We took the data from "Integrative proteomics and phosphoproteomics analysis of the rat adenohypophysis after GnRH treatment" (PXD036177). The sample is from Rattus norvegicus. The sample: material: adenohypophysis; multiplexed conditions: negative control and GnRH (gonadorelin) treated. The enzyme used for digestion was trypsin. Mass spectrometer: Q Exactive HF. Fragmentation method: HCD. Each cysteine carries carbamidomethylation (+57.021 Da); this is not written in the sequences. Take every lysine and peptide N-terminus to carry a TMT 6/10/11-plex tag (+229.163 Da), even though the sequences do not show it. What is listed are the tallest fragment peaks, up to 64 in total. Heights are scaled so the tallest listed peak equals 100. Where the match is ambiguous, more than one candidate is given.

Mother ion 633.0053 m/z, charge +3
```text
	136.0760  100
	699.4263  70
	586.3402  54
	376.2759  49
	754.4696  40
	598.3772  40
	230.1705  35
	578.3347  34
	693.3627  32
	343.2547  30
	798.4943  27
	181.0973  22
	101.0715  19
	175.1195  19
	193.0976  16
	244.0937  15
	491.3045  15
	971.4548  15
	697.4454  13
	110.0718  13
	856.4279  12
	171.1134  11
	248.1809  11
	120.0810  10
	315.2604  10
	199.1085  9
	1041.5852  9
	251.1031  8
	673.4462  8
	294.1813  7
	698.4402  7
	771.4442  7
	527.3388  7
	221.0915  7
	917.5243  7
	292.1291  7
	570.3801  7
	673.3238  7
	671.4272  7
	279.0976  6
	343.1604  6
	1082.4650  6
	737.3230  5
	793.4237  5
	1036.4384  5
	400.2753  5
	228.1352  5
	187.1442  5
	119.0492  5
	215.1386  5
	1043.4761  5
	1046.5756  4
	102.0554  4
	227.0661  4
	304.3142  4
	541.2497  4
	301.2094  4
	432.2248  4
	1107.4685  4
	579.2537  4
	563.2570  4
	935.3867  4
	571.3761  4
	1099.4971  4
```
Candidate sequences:
#1 AVGEIVQDYDSDK: 99%
Mods: only the fixed ones
Elemental formula: C77[13C]8H135N17[15N]2O29
Calculated monoisotopic mass: 1895.9882 Da
Error: +3.1 ppm
Matched intensity: 57%
Bonds covered: 11 of 12
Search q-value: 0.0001
Protein's organism: Rattus norvegicus
Annotation:
376.2759  y1
491.3045  y2
578.3347  y3
693.3627  y4
856.4279  y5
971.4548  y6
301.2094  b1
400.2753  b2
586.3402  b4
699.4263  b5
798.4943  b6
1041.5852  b8
541.2497  y7-H2O++
671.4272  a5
228.1352  int VQ
244.0937  int QD
251.1031  int DY-CO
279.0976  int DY
343.1604  int VQD
101.0715  immonium Q
102.0554  immonium E
136.0760  immonium Y
230.1705  cleaved tag